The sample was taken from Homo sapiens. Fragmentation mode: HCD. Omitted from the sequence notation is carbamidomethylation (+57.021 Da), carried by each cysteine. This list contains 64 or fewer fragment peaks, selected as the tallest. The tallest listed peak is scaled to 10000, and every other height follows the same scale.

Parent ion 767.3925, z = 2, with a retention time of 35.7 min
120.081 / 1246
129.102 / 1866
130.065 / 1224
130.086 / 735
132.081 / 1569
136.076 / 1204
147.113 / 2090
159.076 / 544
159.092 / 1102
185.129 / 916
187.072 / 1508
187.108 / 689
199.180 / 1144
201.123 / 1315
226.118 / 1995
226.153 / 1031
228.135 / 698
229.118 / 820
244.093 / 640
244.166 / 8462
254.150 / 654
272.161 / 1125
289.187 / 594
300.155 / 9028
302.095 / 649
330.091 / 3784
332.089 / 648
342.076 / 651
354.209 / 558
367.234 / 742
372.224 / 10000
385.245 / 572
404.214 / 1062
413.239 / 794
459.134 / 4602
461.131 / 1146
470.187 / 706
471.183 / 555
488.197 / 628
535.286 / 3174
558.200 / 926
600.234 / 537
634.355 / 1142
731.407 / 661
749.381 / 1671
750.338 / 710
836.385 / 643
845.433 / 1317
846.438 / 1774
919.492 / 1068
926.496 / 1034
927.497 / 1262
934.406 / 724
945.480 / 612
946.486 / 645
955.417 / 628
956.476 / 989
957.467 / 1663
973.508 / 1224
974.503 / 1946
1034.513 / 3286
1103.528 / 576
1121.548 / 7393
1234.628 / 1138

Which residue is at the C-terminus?
Residue: lysine (K).

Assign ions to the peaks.
147.11 [y1], 372.22 [y3], 535.29 [y4], 634.36 [y5], 749.38 [y6], 919.49 [y8], 1034.51 [y9], 1121.55 [y10], 1234.63 [y11], 187.07 [b2], 300.16 [b3], 413.24 [b4], 129.10 [y1-H2O], 130.09 [y1-NH3], 845.43 [y7-NH3], 1103.53 [y10-H2O], 159.08 [a2], 272.16 [a3], 385.25 [a4], 201.12 [int LS], 226.12 [int PQ], 229.12 [int DL], 136.08 [immonium Y]

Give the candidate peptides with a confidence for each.
ADLLSN(deam)GIDVYPQK (prob. 98%)

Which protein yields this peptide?
Septin-9 (SEPTIN9, Q9UHD8), residues 463 to 476.

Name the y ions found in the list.
y1, y3, y4, y5, y6, y8, y9, y10 and y11.

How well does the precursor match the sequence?
The expected m/z is 767.3934, making the error -1.2 ppm.

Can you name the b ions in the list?
b2, b3 and b4.